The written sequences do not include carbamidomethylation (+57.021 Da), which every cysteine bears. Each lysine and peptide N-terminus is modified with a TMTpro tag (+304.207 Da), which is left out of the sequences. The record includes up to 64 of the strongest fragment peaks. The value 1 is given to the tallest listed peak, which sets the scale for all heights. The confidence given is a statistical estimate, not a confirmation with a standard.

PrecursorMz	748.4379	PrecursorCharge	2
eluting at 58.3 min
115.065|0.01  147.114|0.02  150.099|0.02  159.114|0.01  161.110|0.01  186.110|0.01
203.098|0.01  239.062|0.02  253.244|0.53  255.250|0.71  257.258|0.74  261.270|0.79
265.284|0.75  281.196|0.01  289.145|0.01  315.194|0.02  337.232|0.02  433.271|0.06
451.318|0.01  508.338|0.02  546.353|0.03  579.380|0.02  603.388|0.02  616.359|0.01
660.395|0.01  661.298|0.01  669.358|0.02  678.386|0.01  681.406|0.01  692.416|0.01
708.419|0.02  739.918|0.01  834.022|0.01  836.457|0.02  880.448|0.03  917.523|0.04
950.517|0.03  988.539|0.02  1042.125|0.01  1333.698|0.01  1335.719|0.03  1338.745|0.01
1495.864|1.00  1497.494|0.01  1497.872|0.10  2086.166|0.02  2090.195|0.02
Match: QIGGQEAGK
Match confidence: highly likely
Not ruled out: none found
Elemental formula: C52[13C]14H112N14[15N]4O20 | Mass error: -2.6 ppm | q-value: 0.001 | Stretches of unproven order: none
Matched peaks: {"y1": 451.318, "y2": 508.338, "y3": 579.380, "y4": 708.419, "y7": 950.517, "b1": 433.271, "b2": 546.353, "b4": 660.395, "b7": 988.539, "precursor-NH3++": 739.918, "precursor": 1495.864}

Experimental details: The sample is from Cricetulus griseus. Conditions of this sample: run type: fraction series; strain: CHO-K1 GS; material: cells; extract: tryptic peptides, high pH reversed-phase fraction; fraction: fraction 3. Protease used: trypsin. MS instrument: timsTOF Pro.